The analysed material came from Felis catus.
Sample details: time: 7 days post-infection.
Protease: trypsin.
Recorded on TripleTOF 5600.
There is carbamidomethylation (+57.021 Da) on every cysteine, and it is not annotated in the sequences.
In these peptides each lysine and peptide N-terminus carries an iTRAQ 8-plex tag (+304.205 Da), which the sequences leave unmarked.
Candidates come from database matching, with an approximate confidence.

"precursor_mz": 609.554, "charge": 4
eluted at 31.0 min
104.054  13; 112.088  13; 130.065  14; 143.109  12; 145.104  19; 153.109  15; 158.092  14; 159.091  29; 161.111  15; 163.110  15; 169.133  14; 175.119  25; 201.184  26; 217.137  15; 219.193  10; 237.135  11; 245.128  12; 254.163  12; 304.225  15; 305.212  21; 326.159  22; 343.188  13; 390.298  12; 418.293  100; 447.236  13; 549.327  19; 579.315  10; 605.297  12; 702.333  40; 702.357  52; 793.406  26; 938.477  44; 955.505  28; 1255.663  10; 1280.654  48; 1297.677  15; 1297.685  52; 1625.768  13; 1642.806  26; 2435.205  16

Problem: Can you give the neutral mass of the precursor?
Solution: Subtract 1.00728 from the m/z and multiply the result by 4: 2434.187 Da.

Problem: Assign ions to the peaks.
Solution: b1 418.293; y11 1297.685; y7 702.357; y11-NH3 1280.654; y9-NH3 938.477; Imm-W 159.091; y9 955.505; b4 793.406; y14 1642.806; y1 175.119; tag ion 305.212; b2 549.327; precursor 2435.205; y1-NH3 158.092; Imm-M 104.054; internal WR 343.188; y4 447.236; y14-NH3 1625.768; Imm-R-NH3 112.088; a1 390.298; y6 605.297; internal RP 254.163; y2-NH3 245.128

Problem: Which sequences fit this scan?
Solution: LMEDTEDWRPRPGTGQSR
Posterior probability: 99%